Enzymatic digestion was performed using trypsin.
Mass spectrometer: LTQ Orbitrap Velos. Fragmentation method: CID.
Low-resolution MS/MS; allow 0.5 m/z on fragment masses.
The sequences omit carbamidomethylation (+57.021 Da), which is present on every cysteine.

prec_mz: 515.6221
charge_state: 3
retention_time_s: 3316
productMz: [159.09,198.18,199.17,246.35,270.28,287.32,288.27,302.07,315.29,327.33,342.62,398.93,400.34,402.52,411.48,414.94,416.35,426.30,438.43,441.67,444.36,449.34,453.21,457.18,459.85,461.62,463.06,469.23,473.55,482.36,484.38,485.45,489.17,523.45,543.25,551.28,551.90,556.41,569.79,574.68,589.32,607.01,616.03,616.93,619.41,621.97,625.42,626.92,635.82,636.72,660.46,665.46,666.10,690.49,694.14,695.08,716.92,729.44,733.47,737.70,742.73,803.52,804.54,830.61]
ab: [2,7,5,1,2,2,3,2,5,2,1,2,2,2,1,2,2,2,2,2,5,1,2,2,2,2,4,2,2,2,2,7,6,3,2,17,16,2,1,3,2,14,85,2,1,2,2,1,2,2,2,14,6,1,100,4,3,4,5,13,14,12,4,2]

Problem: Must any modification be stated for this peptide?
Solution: No, none to report.

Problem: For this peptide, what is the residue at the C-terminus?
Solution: Lysine, i.e. K.

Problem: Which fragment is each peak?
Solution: {"b3-H2O": 198.18, "b4": 315.29, "b5": 444.36, "y4-H2O": 484.38, "y10²⁺": 551.28, "y11-H2O²⁺": 607.01, "y11²⁺": 616.03, "y12²⁺": 665.46, "y13²⁺": 694.14, "y6": 729.44, "y14²⁺": 737.70}

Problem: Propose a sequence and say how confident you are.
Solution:
1. ASGVEGTDVVKLLEK 99%

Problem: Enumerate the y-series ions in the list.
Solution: y6, y10, y11, y12, y13 and y14.

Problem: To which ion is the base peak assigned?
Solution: The identity of the m/z 694.14 peak is y13²⁺: the last 13 residues (GVEGTDVVKLLEK), charge 2+.